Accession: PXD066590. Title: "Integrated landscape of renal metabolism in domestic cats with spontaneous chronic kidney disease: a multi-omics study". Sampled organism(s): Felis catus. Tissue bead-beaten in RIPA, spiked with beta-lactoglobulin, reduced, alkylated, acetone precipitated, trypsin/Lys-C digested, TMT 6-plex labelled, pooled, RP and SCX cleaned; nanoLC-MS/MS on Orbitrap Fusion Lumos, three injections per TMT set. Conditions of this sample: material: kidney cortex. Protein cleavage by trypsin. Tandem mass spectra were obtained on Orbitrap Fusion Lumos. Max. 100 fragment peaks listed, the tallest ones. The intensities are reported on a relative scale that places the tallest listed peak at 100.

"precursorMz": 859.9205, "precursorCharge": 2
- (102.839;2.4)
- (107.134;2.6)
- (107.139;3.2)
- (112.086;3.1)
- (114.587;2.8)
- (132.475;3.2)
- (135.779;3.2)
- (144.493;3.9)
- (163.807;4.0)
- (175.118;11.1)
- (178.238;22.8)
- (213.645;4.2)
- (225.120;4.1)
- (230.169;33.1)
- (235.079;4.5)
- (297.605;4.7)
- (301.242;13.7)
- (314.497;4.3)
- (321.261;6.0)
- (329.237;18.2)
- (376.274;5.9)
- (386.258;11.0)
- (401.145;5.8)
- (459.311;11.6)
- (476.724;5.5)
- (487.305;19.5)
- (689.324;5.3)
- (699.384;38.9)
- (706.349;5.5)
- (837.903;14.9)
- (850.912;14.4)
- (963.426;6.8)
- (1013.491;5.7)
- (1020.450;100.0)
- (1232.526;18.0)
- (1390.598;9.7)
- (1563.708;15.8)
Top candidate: (tmt)-VGTPDGPC(cam)PTGFER
Reliability: 99%
Runners-up: none close
Elemental formula: C71[13C]4H116N19[15N]O24S; Calculated mass: 1717.8297 Da; Mass error: -1.9 ppm; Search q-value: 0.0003; Source protein: Latent transforming growth factor beta binding protein 4 (LTBP4, A0ABI8AM63); Precursor neutral mass: 1717.826 Da
Peak annotations: y1 175.118 | y6 706.349 | y8 963.426 | y9 1020.450 | y11 1232.526 | y13 1390.598 | b1 329.237 | b2 386.258 | b3 487.305 | b5 699.384 | b8 1013.491 | y6-NH3 689.324 | a1 301.242 | a3 459.311 | parent-H2O^2+ 850.912 | immonium R-NH3 112.086 | whole tag 230.169